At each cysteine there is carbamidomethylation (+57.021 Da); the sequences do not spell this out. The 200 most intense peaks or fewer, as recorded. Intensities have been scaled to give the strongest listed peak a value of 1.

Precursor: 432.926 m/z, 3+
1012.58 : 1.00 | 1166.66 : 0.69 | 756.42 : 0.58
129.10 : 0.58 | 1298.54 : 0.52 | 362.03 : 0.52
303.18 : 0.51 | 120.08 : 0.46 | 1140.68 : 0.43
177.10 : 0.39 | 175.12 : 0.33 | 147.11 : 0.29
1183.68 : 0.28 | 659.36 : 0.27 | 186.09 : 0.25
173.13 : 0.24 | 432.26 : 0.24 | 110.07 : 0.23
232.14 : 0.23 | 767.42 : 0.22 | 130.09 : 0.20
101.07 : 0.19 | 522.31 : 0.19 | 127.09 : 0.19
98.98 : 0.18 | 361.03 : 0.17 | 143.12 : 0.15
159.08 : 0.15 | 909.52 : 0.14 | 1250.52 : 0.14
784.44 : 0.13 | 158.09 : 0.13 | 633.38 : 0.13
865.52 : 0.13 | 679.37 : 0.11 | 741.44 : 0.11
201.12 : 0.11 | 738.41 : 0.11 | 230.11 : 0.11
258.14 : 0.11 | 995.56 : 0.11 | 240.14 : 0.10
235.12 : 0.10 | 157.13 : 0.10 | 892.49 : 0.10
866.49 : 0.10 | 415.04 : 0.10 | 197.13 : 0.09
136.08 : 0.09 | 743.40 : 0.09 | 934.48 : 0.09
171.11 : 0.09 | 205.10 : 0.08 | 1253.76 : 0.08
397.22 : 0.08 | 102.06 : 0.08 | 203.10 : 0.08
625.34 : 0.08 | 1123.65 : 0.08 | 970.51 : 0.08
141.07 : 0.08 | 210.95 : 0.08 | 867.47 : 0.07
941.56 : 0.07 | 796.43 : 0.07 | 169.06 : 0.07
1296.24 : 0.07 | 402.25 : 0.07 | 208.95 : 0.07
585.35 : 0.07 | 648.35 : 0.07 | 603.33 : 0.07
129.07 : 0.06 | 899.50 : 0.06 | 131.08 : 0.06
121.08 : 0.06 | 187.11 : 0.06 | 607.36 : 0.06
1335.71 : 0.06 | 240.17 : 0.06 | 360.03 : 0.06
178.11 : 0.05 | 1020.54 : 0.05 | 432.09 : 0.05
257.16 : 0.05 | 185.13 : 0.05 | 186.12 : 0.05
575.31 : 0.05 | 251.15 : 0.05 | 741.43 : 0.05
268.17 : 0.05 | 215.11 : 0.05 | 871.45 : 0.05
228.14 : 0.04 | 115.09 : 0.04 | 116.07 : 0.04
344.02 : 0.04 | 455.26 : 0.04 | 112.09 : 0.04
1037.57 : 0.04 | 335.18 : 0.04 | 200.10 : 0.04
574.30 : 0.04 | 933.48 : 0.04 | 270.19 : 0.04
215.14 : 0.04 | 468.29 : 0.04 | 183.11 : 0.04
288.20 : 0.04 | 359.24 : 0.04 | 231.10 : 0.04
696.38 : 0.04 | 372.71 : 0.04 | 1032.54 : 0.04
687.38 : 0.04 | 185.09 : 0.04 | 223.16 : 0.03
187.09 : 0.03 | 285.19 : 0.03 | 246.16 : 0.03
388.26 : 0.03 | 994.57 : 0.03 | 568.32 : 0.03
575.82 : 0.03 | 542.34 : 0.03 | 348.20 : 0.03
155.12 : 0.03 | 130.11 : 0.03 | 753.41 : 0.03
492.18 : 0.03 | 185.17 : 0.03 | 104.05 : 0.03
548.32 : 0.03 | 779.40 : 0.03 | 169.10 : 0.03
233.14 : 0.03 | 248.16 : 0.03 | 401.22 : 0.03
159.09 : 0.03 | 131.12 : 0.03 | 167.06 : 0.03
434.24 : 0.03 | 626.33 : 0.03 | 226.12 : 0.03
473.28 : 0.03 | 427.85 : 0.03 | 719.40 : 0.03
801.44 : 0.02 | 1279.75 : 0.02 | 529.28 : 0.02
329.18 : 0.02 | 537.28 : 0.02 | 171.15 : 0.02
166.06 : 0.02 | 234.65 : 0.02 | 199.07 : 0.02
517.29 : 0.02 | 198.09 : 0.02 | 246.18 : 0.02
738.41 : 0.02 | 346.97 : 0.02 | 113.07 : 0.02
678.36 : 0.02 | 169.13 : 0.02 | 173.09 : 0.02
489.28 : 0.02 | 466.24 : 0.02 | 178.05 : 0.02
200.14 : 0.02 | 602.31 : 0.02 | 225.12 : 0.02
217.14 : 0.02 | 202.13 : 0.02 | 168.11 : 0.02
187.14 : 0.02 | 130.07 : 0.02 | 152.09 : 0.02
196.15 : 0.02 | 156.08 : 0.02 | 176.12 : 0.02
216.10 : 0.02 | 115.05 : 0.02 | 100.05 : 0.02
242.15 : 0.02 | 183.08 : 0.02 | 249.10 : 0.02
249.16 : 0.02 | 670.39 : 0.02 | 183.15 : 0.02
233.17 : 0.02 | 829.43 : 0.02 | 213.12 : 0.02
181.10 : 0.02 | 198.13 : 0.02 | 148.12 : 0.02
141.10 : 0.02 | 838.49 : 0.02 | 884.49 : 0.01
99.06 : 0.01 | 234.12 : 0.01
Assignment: IK[Carbamyl]LRPEELQK (likely) or [Carbamyl]-IKLRPEELQK (long shot)
The site of the modification is ambiguous.
Observed mass: 1295.756 Da
Peak annotations (first sequence):
101.07: Q immonium
102.06: E immonium
112.09: R-NH3 immonium
129.10: y_1-H2O
130.09: y_1-NH3
130.11: y_1-H2O 13C
147.11: y_1
148.12: y_1 13C
257.16: y_2-H2O
258.14: y_2-NH3
268.17: b_2-NH3
285.19: b_2
388.26: y_3
455.26: b_7^2
743.40: y_6
892.49: b_7-NH3
899.50: y_7
909.52: b_7
994.57: y_8-H2O
995.56: y_8-NH3
1012.58: y_8
1166.66: y_9-NH3
1183.68: y_9

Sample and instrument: Organism: Enterobacter cloacae. The peptides come from proteins digested with trypsin. The instrument in this experiment was Q Exactive Plus. The peak lists were processed by MaxQuant, which moves fragments of known charge to their 1+ m/z.